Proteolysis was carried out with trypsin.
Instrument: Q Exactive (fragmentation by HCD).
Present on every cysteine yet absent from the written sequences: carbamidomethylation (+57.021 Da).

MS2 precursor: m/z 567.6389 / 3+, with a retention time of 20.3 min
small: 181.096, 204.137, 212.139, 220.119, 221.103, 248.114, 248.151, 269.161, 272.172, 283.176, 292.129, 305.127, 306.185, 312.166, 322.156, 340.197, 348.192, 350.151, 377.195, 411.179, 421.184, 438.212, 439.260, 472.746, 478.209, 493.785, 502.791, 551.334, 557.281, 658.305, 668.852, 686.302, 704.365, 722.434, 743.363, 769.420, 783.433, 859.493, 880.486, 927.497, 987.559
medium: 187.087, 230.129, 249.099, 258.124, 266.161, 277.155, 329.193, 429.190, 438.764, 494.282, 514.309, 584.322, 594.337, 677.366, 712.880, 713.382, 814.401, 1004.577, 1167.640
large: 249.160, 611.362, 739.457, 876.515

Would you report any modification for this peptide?
No, there is none to report.

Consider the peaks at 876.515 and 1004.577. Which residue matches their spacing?
Gap 128.062: glutamine (Q), residue mass 128.059.

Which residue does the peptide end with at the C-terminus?
Arginine (R)

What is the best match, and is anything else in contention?
YIAWYQHKPGKGPR [near certain]

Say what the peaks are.
mz,ion
230.129,AW-CO internal
249.160,a2
258.124,AW internal
266.161,HK internal
272.172,y2
277.155,b2
283.176,KPG internal
292.129,YQ internal
306.185,y6 2+
312.166,y3-NH3
322.156,WY-CO internal
329.193,y3
340.197,PGKG internal
348.192,b3
350.151,WY internal
421.184,AWY internal
429.190,YQH internal
438.764,y8 2+
478.209,WYQ internal
494.282,y9-NH3 2+
502.791,y9 2+
514.309,y5
557.281,YQHK internal
584.322,y10 2+
594.337,y6-NH3
611.362,y6
668.852,y11-NH3 2+
677.366,y11 2+
704.365,y12-NH3 2+
712.880,y12 2+
713.382,y12 2+ 13C
722.434,y7-NH3
739.457,y7
769.420,y13 2+
859.493,y8-NH3
876.515,y8
1004.577,y9
1167.640,y10

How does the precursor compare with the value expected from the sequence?
theoretical_mz=567.6388; error=+0.1 ppm.

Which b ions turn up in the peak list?
b2 and b3.